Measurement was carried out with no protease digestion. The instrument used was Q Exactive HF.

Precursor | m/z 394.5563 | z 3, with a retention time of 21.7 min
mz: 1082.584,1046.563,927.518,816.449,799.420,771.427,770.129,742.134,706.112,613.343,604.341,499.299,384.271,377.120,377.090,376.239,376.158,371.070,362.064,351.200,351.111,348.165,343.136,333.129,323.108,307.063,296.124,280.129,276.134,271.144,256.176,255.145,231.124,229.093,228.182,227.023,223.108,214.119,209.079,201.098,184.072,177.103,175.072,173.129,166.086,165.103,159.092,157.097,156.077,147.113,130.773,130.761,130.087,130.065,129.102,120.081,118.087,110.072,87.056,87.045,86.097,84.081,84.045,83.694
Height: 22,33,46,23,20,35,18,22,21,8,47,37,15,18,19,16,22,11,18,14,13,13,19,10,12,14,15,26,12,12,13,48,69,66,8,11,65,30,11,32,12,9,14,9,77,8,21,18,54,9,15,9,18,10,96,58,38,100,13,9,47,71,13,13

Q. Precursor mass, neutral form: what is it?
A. 1180.647 Da, found by subtracting 1.00728 from the m/z and multiplying the difference by 3.

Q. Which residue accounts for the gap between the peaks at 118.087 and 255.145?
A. Taking the difference yields 137.058, in agreement with histidine (H), residue mass 137.059.

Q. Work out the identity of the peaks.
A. 110.072 H immonium; 84.081 K-NH3 immonium; 120.081 b2-NH3++; 255.145 y2; 927.518 b7; 118.087 y1; 499.299 b4; 771.427 a6; 1046.563 b8-H2O; 159.092 W immonium; 799.420 b6; 384.271 b3; 256.176 b2; 87.056 N immonium; 613.343 b5; 228.182 a2

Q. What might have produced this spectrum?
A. {"RVKDNWKHV": "very high"}